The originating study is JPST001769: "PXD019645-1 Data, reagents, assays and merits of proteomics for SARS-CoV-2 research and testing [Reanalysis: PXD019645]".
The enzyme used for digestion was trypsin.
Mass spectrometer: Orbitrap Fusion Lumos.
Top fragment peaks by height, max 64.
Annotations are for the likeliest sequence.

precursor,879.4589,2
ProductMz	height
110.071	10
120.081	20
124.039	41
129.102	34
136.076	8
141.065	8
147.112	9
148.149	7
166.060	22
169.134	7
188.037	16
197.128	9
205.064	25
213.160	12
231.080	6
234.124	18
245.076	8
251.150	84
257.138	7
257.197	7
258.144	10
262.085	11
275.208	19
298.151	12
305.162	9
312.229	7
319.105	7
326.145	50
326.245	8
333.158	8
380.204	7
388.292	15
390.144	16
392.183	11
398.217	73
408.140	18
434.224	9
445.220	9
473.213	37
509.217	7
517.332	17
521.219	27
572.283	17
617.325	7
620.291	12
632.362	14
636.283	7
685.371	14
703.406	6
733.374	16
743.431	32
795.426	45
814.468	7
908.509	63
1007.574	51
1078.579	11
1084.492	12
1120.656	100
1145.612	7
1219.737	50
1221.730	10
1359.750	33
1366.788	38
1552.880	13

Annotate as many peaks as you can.
ion	m/z
immonium F	120.081
y1-H2O	129.102
immonium Y	136.076
b2-CH4SO	141.065
y1	147.112
b2	205.064
y2-H2O	257.197
b3	262.085
y2	275.208
b4	319.105
b5-CH4SO	326.145
int. GGAF	333.158
y3	388.292
b5	390.144
int. LYD	392.183
int. YDE	408.140
b6-CH4SO	473.213
y4	517.332
b7-CH4SO	572.283
y5	632.362
b7	636.283
b8-CH4SO	685.371
y6	795.426
y7	908.509

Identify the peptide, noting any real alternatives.
* GM[Oxidation]GGAFVLTLYDEIKK - 99%